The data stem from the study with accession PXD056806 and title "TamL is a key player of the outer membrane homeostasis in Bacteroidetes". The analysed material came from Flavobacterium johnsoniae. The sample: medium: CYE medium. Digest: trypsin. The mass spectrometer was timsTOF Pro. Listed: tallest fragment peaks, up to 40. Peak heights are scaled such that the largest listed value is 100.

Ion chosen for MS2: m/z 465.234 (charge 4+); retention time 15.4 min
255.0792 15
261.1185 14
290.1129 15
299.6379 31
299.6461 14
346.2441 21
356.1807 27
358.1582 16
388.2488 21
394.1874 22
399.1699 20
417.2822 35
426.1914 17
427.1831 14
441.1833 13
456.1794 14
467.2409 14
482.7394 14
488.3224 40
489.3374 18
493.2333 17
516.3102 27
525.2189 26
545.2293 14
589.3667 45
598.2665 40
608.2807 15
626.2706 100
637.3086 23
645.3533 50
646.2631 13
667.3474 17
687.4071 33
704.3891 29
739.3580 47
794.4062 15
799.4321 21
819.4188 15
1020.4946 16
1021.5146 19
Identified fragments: {"b3": 290.1129, "y3": 346.2441, "y4": 417.2822, "y5": 488.3224, "y6": 589.3667, "b7": 626.2706, "y7": 704.3891, "b8": 739.3580, "y8": 819.4188, "y11": 1020.4946}
Proposed sequence: TMGHAGAIVGGSDDTAAAKK, very strong
Chemical formula: C76H128N24O28S
Theoretical neutral mass: 1856.9051 Da
Intensity explained: 37%
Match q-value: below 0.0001
Protein match: Succinate--CoA ligase [ADP-forming] subunit alpha (sucD, A0A1J7CGN8)
Species: Flavobacterium johnsoniae
Order not fixed by the main ion series: T1-G3, H4-A7, G10-S12, A18-K20